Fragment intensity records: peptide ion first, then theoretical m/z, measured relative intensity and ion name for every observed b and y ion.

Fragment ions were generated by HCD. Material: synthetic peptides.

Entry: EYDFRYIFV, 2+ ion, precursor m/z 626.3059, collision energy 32
1134.526   16 = b8
987.457   69 = b7
959.499   100 = y7
874.373   47 = b6
844.472   22 = y6
711.310   13 = b5
697.403   11 = y5
265.155   85 = y2
118.086   28 = y1

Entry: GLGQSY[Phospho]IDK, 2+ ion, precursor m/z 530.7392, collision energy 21
914.366   6 = b8
890.366   100 = y7
833.344   7 = y6
799.339   3 = b7
705.286   54 = y5
686.255   2 = b6
618.253   11 = y4
502.228   13 = y8²⁺
445.686   69 = y7²⁺
443.225   3 = b5
417.176   9 = y6²⁺
375.224   5 = y3
356.193   11 = b4
262.140   7 = y2
228.134   9 = b3
171.113   44 = b2
147.113   6 = y1

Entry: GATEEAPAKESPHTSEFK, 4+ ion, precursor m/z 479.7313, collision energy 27
1189.585   1 = y10
1061.490   3 = y9
932.447   2 = y8
845.415   4 = y7
843.902   4 = y15²⁺
779.381   31 = y14²⁺
714.859   24 = y13²⁺
679.341   58 = y12²⁺
630.815   6 = y11²⁺
611.304   14 = y5
596.620   100 = y16³⁺
595.296   8 = y10²⁺
590.604   19 = b17³⁺
562.937   37 = y15³⁺
536.251   5 = b11²⁺
531.249   5 = y9²⁺
519.923   27 = y14³⁺
510.256   5 = y4
476.909   18 = y13³⁺
466.727   7 = y8²⁺
453.230   23 = y12³⁺
423.211   4 = y7²⁺
420.879   3 = y11³⁺
374.685   3 = y6²⁺
294.181   38 = y2
230.114   6 = b3
147.113   7 = y1
129.066   28 = b2

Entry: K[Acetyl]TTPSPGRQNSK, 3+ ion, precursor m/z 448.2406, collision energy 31
970.506   21 = y9
873.454   21 = y8
786.422   42 = y7
689.369   5 = y6
586.805   17 = y11²⁺
536.281   53 = y10²⁺
485.757   100 = y9²⁺
476.246   1 = y4
437.230   23 = y8²⁺
393.714   48 = y7²⁺
373.208   9 = b3
272.160   17 = b2
234.145   5 = y2
147.113   8 = y1

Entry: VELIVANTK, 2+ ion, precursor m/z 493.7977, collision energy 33
887.520   16 = y8
758.477   62 = y7
645.393   45 = y6
532.309   76 = y5
455.286   3 = b4
433.241   44 = y4
362.203   20 = y3
342.202   22 = b3
323.200   1 = y6²⁺
248.160   12 = y2
229.118   100 = b2
147.113   7 = y1

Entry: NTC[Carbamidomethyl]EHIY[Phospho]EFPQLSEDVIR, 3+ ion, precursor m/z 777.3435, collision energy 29
1274.455   85 = b9
1127.386   45 = b8
1056.568   42 = y9
998.344   10 = b7
959.516   25 = y8
831.457   74 = y7
755.314   10 = b6
718.373   80 = y6
642.230   5 = b5
631.341   18 = y5
602.322   10 = y10²⁺
564.197   19 = b8²⁺
528.788   100 = y9²⁺
502.298   10 = y4
499.676   3 = b7²⁺
387.271   4 = y3
288.203   3 = y2
216.098   3 = b2
175.119   13 = y1

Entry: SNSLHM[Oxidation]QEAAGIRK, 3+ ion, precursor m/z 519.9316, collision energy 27
1019.530   2 = y9
1014.431   3 = b9
943.394   7 = b8
872.495   2 = y8
814.351   6 = b7
744.436   8 = y7
735.878   10 = y13²⁺
706.341   3 = b13²⁺
686.293   2 = b6
678.856   100 = y12²⁺
635.340   23 = y11²⁺
615.394   44 = y6
578.798   44 = y10²⁺
544.357   67 = y5
543.238   2 = b10²⁺
539.257   5 = b5
510.269   9 = y9²⁺
507.719   16 = b9²⁺
473.319   40 = y4
472.201   24 = b8²⁺
436.751   2 = y8²⁺
416.298   2 = y3
407.679   5 = b7²⁺
372.722   2 = y7²⁺
343.650   2 = b6²⁺
308.200   15 = y6²⁺
303.214   3 = y2
289.114   11 = b3
272.682   10 = y5²⁺
237.163   3 = y4²⁺
202.082   39 = b2
147.113   2 = y1

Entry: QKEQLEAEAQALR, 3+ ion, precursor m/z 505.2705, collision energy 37
1000.542   3 = y9
956.468   1 = b8
887.458   19 = y8
827.426   1 = b7
758.416   67 = y7
756.389   2 = b6
693.373   2 = y12²⁺
687.378   46 = y6
627.346   3 = b5
558.336   100 = y5
514.262   8 = b4
487.299   50 = y4
386.203   9 = b3
359.240   44 = y3
314.177   3 = b5²⁺
288.203   16 = y2
279.672   1 = y5²⁺
257.161   2 = b2
175.119   38 = y1